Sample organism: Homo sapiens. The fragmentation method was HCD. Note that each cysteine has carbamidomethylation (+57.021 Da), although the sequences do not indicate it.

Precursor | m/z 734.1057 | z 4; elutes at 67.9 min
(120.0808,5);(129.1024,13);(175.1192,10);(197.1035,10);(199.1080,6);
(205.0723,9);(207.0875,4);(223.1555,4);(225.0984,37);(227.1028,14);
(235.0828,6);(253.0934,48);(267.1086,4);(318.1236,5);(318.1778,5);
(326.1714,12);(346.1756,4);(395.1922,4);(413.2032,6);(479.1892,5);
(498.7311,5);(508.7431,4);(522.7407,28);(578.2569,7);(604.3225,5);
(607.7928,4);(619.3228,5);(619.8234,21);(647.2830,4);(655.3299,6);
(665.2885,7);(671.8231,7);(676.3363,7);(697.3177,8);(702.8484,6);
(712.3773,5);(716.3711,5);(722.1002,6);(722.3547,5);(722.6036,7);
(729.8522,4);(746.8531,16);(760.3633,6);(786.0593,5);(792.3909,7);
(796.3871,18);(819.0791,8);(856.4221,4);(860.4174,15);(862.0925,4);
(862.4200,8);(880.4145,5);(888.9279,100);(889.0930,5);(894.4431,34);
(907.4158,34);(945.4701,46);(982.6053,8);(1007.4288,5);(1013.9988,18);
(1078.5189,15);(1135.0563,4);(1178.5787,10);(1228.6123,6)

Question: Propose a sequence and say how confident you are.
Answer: SHPEVN[Deamidated]IEHLGQVVQCSREEGLVCR
Probability: 99%

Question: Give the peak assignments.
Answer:
| m/z | ion |
|---|---|
| 175.1192 | y1 |
| 604.3225 | y5 |
| 697.3177 | y11^2+ |
| 746.8531 | y12^2+ |
| 796.3871 | y13^2+ |
| 860.4174 | y14^2+ |
| 888.9279 | y15^2+ |
| 945.4701 | y16^2+ |
| 1013.9988 | y17^2+ |
| 676.3363 | y17^3+ |
| 1078.5189 | y18^2+ |
| 1135.0563 | y19^2+ |
| 225.0984 | b2 |
| 665.2885 | b6 |
| 907.4158 | b8 |
| 522.7407 | b9^2+ |
| 607.7928 | b11^2+ |
| 671.8231 | b12^2+ |
| 318.1236 | y2-17 |
| 880.4145 | y15-17^2+ |
| 207.0875 | b2-18 |
| 647.2830 | b6-18 |
| 760.3633 | b7-18 |
| 197.1035 | a2 |
| 729.8522 | precursor-17^4+ |
| 199.1080 | internal-PE-28 |
| 227.1028 | internal-PE |
| 267.1086 | internal-EH |
| 326.1714 | internal-PEV |